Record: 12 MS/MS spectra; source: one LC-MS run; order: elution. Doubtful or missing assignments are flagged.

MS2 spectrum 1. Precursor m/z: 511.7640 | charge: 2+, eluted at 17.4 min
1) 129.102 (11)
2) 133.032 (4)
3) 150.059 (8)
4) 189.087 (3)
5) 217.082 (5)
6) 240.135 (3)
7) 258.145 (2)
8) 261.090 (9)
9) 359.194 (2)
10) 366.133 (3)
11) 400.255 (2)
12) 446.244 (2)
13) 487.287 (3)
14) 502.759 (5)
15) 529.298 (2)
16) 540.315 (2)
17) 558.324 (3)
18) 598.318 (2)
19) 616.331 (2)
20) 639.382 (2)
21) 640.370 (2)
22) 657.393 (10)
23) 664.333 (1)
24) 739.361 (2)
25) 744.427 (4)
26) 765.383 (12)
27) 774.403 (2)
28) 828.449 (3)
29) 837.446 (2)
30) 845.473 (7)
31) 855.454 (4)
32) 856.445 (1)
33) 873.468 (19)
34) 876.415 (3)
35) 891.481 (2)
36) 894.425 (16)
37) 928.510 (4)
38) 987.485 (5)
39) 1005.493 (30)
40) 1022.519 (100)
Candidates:
- KETKAVSEM (confidence 0.99)
Mass error: +2.0 ppm; Bonds covered: 8 of 8; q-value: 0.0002; Taxon: Homo sapiens
Peak assignments:
  1022.519 precursor
  873.468 b8
  894.425 y8
  765.383 y7
  657.393 b6
  261.090 y2-18
  150.059 y1
  845.473 a8
  502.759 precursor-18^2
  744.427 b7
  855.454 b8-18
  366.133 y3
  240.135 b2-18
  487.287 b4
  876.415 y8-18
  558.324 b5
  359.194 b3
  258.145 b2
  640.370 b6-17
  400.255 internal TKAV
  639.382 b6-18
  540.315 b5-18
  664.333 y6
  856.445 b8-17

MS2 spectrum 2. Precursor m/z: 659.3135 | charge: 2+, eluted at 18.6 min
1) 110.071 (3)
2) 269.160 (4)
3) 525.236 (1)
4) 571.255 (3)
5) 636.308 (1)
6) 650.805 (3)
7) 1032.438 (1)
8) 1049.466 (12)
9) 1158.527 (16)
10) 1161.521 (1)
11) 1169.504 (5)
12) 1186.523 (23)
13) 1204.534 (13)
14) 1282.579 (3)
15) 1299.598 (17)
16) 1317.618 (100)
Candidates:
- RYKEENNDHL (confidence 0.90)
Mass error: +1.2 ppm; Bonds covered: 3 of 9; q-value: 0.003; Taxon: Homo sapiens
Peak assignments:
  1317.618 precursor
  1186.523 b9
  1158.527 a9
  1049.466 b8
  1169.504 b9-17
  269.160 y2
  650.805 precursor-17^2
  110.071 H immonium
  525.236 b8^2
  1161.521 y9
  1032.438 b8-17

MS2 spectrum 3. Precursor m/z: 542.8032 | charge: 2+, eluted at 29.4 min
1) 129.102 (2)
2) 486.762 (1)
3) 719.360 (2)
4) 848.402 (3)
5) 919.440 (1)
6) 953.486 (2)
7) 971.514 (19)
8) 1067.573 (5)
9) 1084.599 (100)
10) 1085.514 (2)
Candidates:
- NRNQGLNRL (confidence 0.60)
Peak assignments:
  1084.599 precursor
  953.486 b8

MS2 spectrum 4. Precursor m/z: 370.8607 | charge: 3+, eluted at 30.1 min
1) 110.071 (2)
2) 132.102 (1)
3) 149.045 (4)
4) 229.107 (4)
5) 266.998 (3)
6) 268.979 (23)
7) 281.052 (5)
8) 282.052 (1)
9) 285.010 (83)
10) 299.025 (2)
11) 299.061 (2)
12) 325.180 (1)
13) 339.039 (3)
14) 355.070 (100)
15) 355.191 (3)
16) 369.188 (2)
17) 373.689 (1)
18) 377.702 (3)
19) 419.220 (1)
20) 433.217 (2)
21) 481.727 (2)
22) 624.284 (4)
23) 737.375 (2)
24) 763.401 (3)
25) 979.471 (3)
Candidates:
- SEHRNLQNL (confidence 0.90)
Mass error: +2.2 ppm; Bonds covered: 4 of 8; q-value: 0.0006
Peak assignments:
  624.284 b5
  979.471 b8
  110.071 H immonium
  433.217 b7^2
  369.188 b6^2
  481.727 b8-17^2
  737.375 b6
  132.102 y1

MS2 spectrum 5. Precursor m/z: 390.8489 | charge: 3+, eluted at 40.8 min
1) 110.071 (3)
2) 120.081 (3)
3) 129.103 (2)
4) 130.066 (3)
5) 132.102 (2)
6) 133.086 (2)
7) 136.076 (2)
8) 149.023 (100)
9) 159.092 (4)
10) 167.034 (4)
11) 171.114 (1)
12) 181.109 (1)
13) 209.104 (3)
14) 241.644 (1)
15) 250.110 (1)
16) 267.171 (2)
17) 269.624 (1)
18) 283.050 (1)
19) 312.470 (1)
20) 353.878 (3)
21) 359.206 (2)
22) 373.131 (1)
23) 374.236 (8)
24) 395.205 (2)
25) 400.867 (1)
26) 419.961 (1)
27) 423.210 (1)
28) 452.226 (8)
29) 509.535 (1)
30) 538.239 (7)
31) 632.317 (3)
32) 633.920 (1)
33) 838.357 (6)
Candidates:
- REHDWNNSI (confidence 0.90)
Mass error: +3.0 ppm; Bonds covered: 4 of 8; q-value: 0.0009; Taxon: Homo sapiens
Peak assignments:
  538.239 b4
  838.357 b6
  159.092 W immonium
  110.071 H immonium
  132.102 y1
  423.210 b3
  269.624 b4^2

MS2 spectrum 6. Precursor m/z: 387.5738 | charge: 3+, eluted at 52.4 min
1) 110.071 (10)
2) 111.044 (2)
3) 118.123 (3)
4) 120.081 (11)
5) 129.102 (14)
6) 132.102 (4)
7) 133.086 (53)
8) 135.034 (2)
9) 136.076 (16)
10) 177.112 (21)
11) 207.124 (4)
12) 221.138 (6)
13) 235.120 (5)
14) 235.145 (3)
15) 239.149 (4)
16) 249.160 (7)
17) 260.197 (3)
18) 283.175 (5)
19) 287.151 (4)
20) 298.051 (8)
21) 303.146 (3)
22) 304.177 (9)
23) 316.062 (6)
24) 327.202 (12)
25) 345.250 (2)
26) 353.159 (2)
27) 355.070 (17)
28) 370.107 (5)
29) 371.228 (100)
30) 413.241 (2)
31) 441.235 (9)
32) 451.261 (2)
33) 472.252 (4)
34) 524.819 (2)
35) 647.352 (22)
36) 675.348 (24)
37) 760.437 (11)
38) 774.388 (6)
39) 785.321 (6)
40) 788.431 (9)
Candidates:
- FRHPHIIKL (confidence 0.99)
Mass error: +1.5 ppm; Bonds covered: 6 of 8; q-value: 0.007
Peak assignments:
  675.348 b5
  647.352 a5
  760.437 a6
  120.081 F immonium
  110.071 H immonium
  788.431 b6
  441.235 b3
  304.177 b2
  287.151 b2-17
  132.102 y1
  260.197 y2
  451.261 b7^2
  413.241 a3

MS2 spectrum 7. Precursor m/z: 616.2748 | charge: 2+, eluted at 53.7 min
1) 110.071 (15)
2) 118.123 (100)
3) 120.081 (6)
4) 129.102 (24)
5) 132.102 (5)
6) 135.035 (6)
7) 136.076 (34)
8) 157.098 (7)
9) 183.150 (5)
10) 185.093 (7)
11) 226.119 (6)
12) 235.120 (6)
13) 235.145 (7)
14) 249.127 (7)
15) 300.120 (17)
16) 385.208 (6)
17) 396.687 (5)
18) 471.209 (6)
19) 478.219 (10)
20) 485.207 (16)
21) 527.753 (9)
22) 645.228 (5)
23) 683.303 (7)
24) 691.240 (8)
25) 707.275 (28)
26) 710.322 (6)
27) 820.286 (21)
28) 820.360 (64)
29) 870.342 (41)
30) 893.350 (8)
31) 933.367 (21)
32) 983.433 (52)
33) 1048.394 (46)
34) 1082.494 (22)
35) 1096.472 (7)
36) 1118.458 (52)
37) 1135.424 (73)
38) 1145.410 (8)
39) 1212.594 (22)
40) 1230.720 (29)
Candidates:
- LPQNDDHYVM (confidence 0.99)
Mass error: +0.9 ppm; Bonds covered: 6 of 9; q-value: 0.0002; Taxon: Homo sapiens
Peak assignments:
  820.360 b7
  1118.458 y9
  983.433 b8
  136.076 Y immonium
  707.275 internal PQNDDH
  1082.494 b9
  110.071 H immonium
  893.350 y7
  249.127 y2
  683.303 b6
  183.150 a2

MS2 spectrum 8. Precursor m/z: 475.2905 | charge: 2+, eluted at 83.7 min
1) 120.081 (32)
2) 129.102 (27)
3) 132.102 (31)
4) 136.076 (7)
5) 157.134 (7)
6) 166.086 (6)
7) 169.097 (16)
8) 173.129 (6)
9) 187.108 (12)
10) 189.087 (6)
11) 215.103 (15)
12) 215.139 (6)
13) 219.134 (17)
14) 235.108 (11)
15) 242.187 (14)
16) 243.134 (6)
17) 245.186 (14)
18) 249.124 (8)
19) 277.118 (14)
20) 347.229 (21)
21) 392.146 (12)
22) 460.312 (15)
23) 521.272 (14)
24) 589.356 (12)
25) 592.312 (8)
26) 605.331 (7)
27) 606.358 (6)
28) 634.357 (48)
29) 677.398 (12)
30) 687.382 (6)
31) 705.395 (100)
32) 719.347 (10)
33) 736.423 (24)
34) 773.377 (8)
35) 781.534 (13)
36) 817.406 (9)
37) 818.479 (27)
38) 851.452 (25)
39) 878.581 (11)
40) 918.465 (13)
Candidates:
- KYSAAIALL (confidence 0.99)
Mass error: +2.1 ppm; Bonds covered: 4 of 8; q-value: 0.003; Taxon: Homo sapiens
Peak assignments:
  705.395 b7
  634.357 b6
  132.102 y1
  818.479 b8
  245.186 y2
  521.272 b5
  677.398 a7
  136.076 Y immonium
  687.382 b7-18
  606.358 a6

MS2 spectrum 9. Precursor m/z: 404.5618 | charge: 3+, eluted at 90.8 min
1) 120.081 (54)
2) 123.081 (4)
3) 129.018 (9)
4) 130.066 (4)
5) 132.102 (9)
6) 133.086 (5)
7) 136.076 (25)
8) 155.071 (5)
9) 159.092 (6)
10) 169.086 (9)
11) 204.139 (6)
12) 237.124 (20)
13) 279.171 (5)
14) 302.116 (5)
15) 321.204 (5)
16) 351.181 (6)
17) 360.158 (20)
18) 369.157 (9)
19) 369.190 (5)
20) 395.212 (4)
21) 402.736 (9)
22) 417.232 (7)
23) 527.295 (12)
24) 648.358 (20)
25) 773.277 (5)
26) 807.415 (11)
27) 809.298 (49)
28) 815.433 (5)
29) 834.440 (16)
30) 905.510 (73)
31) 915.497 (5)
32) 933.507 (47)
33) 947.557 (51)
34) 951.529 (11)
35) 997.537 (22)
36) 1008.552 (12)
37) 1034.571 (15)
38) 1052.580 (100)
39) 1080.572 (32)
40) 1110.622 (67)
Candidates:
- TYARRWVFL (confidence 0.99)
Mass error: +2.0 ppm; Bonds covered: 6 of 8; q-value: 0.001; Taxon: Homo sapiens
Peak assignments:
  1052.580 a8
  905.510 a7
  1110.622 y8
  120.081 F immonium
  947.557 y7
  933.507 b7
  1080.572 b8
  136.076 Y immonium
  648.358 b5
  237.124 a2
  834.440 b6
  132.102 y1
  159.092 W immonium
  279.171 y2
  915.497 b7-18

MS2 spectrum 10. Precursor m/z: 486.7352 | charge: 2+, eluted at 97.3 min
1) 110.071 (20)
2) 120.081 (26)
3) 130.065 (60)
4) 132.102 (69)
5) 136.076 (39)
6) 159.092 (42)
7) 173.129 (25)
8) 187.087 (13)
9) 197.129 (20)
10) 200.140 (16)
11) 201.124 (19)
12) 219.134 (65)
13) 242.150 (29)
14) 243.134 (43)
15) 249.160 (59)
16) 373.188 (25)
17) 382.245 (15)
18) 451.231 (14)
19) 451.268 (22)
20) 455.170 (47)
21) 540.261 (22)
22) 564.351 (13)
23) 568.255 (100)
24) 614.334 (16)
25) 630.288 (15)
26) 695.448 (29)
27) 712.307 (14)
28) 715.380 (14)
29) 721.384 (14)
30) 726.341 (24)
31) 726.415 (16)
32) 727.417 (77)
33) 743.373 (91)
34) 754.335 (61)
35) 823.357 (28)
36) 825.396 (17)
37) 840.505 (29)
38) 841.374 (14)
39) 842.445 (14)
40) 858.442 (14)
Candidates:
- HEGMIWSL (confidence 0.98)
Mass error: +2.4 ppm; Bonds covered: 4 of 7; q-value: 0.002; Taxon: Homo sapiens
Peak assignments:
  568.255 b5
  132.102 y1
  219.134 y2
  754.335 b6
  455.170 b4
  159.092 W immonium
  823.357 b7-18
  726.341 a6
  540.261 a5
  110.071 H immonium
  201.124 y2-18
  841.374 b7

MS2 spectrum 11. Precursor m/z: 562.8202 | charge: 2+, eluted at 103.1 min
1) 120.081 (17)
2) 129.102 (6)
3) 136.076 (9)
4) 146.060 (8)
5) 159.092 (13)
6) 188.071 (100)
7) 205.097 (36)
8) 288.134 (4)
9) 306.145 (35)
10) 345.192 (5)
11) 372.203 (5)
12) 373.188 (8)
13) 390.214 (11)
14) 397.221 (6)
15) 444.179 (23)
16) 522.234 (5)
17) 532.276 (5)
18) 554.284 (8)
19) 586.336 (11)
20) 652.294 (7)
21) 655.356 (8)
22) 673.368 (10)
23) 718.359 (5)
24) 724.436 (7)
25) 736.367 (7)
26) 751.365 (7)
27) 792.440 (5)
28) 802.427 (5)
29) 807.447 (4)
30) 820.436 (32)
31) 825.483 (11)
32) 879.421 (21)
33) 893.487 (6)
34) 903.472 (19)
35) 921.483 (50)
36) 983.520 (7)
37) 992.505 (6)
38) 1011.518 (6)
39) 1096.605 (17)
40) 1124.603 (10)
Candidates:
- GELTTLIHQL (confidence 0.90)
Mass error: +1.9 ppm; Bonds covered: 3 of 9; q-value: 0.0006; Taxon: Homo sapiens
Peak assignments:
  825.483 y7
  724.436 y6
  397.221 y3
Probable co-eluting peptide: KFNPVSFTW, 2+, precursor 563.29. Ions: y1 205.097, y2 306.145, b3 390.214, b5 586.336, b6 673.368, y6 736.367, b7 820.436, b8 921.483

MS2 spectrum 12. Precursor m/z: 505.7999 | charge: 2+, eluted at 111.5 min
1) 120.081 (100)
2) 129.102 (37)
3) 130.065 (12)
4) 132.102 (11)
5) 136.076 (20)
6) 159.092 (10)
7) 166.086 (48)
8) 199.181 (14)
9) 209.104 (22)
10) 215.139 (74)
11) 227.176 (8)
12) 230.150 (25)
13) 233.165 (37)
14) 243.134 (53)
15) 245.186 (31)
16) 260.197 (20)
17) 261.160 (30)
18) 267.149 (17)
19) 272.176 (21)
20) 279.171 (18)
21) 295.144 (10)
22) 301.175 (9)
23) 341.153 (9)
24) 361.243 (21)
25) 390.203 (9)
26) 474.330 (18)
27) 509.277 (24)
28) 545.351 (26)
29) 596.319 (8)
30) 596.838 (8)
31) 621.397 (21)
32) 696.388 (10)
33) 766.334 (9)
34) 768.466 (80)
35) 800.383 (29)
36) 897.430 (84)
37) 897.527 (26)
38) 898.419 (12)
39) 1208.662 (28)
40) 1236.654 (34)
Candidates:
- IEFFITKL (confidence 0.99)
Mass error: +0.4 ppm; Bonds covered: 6 of 7; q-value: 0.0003; Taxon: Homo sapiens
Peak assignments:
  120.081 F immonium
  768.466 y6
  215.139 a2
  243.134 b2
  509.277 internal FFIT
  621.397 y5
  361.243 y3
  260.197 y2
  474.330 y4
  132.102 y1
  390.203 b3

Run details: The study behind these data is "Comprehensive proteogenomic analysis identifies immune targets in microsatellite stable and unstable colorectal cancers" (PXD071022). The sample is from Homo sapiens. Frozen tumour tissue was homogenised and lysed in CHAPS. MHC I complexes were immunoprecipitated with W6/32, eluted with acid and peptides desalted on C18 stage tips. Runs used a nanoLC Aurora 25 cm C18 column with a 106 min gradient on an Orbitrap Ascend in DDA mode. Sample conditions: material: primary tumor tissue (large intestine); clinical group: colorectal adenocarcinoma; extract: HLA class I peptides (W6/32 immunoprecipitation). No digest: the peptides were measured without adding a protease. Measurements were performed with Orbitrap Ascend as the instrument.